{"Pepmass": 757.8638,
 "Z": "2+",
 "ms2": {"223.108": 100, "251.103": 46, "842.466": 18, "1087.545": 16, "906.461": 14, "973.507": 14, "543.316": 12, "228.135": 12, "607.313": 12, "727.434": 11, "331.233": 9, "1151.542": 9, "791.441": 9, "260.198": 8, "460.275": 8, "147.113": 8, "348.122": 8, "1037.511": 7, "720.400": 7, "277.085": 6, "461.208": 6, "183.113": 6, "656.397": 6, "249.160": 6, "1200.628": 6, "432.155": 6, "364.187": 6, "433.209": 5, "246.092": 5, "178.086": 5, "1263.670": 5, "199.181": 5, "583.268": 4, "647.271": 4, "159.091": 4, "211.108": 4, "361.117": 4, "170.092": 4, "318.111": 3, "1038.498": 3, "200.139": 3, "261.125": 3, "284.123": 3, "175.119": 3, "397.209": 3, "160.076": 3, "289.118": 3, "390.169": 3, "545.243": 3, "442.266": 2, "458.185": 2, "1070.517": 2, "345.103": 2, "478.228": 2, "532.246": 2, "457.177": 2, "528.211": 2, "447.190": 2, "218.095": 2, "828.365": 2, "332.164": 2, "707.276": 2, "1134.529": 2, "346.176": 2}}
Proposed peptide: SYLNMDAIM(ox)EAIK
P(correct): 99%
Mods: oxidation on M9; Formula: C65H107N15O22S2; Theoretical neutral mass: 1513.7157 Da; Matched intensity: 82%; Bonds covered: 11 of 12; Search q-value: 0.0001; Source protein: Propionyl-CoA carboxylase alpha chain, mitochondrial (PCCA, P05165); Neutral mass: 1513.713 Da; Order not shown by the fragments: S1-Y2
Assigned peaks: 147.11 [y1+] | 200.14 [int. LN-CO] | 218.10 [int. NM-CO] | 223.11 [a2+] | 228.14 [int. LN] | 246.09 [int. NM] | 251.10 [b2+] | 260.20 [y2+] | 261.13 [int. IM(ox)] | 277.09 [int. M(ox)E] | 318.11 [int. MDA] | 331.23 [y3+] | 332.16 [int. AIM(ox)] | 346.18 [b3-H2O+] | 348.12 [int. M(ox)EA] | 361.12 [int. NMD] | 364.19 [b3+] | 390.17 [int. IM(ox)E] | 432.16 [int. NMDA] | 442.27 [y4-H2O+] | 447.19 [int. DAIM(ox)] | 460.28 [y4+] | 461.21 [b4-NH3+] | 478.23 [b4+] | 543.32 [y5-CH4SO+] | 607.31 [y5+] | 656.40 [y6-CH4SO+] | 707.28 [b6-NH3+] | 720.40 [y6+] | 727.43 [y7-CH4SO+] | 791.44 [y7+] | 842.47 [y8-CH4SO+] | 906.46 [y8+] | 973.51 [y9-CH4SO+] | 1037.51 [y9+] | 1087.55 [y10-CH4SO+] | 1134.53 [y10-NH3+] | 1151.54 [y10+] | 1200.63 [y11-CH4SO+]

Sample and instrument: Origin (species): Homo sapiens. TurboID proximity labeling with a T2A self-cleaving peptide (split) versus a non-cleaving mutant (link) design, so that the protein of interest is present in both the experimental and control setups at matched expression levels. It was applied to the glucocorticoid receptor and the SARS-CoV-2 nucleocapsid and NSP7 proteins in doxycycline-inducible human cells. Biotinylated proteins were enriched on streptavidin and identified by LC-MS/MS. The sample: material: cells; extract: streptavidin pull-down of biotinylated proteins. The digest was prepared with trypsin. Analysis was carried out on Q Exactive HF. Where isotope peaks gave a fragment's charge, it was converted to its singly charged m/z.